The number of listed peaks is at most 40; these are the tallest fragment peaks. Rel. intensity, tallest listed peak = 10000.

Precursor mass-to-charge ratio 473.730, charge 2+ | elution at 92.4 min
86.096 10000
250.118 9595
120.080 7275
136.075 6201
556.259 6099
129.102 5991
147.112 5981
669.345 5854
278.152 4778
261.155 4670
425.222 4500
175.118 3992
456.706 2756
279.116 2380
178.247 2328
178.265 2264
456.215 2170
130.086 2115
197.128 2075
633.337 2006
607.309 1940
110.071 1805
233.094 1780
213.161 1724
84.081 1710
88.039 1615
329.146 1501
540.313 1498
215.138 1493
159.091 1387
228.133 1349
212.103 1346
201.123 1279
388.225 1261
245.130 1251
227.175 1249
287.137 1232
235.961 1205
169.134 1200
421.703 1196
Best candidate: NYLMFMK
Probability correct: 99%
Molecular formula: C44H67N9O10S2
Bonds covered: 5 of 6
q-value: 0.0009
Annotation:
immonium K-NH3 84.081
immonium L/I 86.096
immonium F 120.080
y1-H2O 129.102
y1-NH3 130.086
immonium Y 136.075
y1 147.112
internal-LM 245.130
a2 250.118
y2 278.152
internal-MF 279.116
y3 425.222
y4 556.259
y5 669.345

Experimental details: Sample conditions: organism: Saccharomyces cerevisiae. Digestion enzyme: trypsin. Acquired with HCD fragmentation.